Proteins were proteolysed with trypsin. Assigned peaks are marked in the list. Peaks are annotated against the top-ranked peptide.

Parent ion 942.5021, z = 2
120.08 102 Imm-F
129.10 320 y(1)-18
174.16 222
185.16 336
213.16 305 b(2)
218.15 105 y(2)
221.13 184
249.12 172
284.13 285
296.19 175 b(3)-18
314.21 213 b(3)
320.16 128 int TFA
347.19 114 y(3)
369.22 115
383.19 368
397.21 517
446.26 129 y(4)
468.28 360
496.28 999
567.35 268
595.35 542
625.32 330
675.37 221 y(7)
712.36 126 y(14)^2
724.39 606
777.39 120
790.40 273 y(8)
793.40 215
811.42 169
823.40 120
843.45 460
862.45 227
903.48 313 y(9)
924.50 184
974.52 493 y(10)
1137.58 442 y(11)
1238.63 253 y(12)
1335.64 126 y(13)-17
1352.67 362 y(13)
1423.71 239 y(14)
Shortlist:
  IVTFANTYALDSAAVEAK 0.90
Formula: C85H134N20O28; Monoisotopic mass: 1882.9676 Da; Mass error: +11.7 ppm; Precursor neutral mass: 1882.990 Da; Stretches of unproven order: I1-V2, S12-A14, A17-K18